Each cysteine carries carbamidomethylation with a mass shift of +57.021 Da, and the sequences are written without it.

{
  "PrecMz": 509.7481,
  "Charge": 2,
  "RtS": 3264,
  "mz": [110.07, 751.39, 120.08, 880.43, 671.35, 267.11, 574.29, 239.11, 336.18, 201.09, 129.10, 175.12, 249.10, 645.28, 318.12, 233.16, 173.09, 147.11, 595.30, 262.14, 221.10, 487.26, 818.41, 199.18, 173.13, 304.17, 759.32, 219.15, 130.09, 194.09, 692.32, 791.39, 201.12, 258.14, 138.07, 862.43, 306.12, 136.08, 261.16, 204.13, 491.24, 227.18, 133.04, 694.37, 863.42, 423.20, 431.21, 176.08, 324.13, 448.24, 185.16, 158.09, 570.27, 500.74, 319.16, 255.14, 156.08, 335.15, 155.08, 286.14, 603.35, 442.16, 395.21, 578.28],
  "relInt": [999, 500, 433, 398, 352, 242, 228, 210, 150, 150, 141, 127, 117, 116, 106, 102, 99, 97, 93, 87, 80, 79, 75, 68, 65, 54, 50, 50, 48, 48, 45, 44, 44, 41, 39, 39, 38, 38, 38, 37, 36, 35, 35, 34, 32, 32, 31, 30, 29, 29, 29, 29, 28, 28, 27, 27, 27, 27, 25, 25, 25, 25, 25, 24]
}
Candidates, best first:
1) HEGVFICR at M+1 [good, 90%]
Modifications: only the fixed ones
Molecular formula: C44H68N14O12S
Theoretical neutral mass: 1016.4862 Da
Matched intensity: 60%
Precursor neutral mass: 1017.482 Da (M+1 peak)
Residues whose order the peaks leave open: none
Assignments:
- 175.12: y_1
- 335.15: y_2
- 448.24: y_3
- 595.30: y_4
- 694.37: y_5
- 751.39: y_6
- 880.43: y_7
- 267.11: b_2
- 324.13: b_3
- 423.20: b_4
- 570.27: b_5
- 158.09: y_1-NH3
- 318.12: y_2-NH3
- 431.21: y_3-NH3
- 578.28: y_4-NH3
- 862.43: y_7-H2O
- 249.10: b_2-H2O
- 306.12: b_3-H2O
- 239.11: a_2
- 395.21: a_4
- 500.74: precursor-NH3++
- 233.16: internal FI-CO
- 261.16: internal FI
- 286.14: internal EGV
- 304.17: internal GVF
- 110.07: H immonium
- 120.08: F immonium
- 133.04: C(cam) immonium
Probable co-eluting peptide: AEFPSGSAPR, charge 2, m/z 509.75; its peaks: b_2 201.09, y_5 487.26, y_6 574.29, y_7 671.35, y_8 818.41

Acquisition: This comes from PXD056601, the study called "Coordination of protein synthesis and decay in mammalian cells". Taxon: Mus musculus. Enzymatic digestion was performed using trypsin. Fragmentation: HCD; instrument: Orbitrap Exploris 480.